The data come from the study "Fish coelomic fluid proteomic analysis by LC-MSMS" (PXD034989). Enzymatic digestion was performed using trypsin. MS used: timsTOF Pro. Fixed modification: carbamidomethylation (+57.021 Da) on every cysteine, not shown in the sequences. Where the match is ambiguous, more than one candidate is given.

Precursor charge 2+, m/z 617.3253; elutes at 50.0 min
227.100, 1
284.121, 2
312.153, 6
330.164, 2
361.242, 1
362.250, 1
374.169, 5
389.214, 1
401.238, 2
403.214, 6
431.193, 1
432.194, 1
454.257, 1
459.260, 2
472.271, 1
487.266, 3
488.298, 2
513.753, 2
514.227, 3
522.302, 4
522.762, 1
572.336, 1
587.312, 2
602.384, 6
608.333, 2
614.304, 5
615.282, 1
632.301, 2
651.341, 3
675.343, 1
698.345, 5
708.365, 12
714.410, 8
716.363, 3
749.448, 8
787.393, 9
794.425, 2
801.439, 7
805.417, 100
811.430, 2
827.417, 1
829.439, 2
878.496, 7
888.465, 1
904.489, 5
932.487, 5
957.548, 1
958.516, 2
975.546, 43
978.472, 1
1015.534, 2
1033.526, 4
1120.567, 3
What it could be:
1. LSEVPGEFTVR (prob. 99%)
Modified residues: none
Elemental formula: C55H88N14O18
Precursor mass error: -3.3 ppm
Intensity explained: 50%
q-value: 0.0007
Observed mass: 1232.636 Da
Explained peaks: 522.302 y4; 651.341 y5; 708.365 y6; 805.417 y7; 403.214 y7²⁺; 904.489 y8; 1033.526 y9; 1120.567 y10; 330.164 b3; 1015.534 y9-H2O; 312.153 b3-H2O; 608.333 precursor-H2O²⁺; 284.121 PGE internal; 431.193 PGEF internal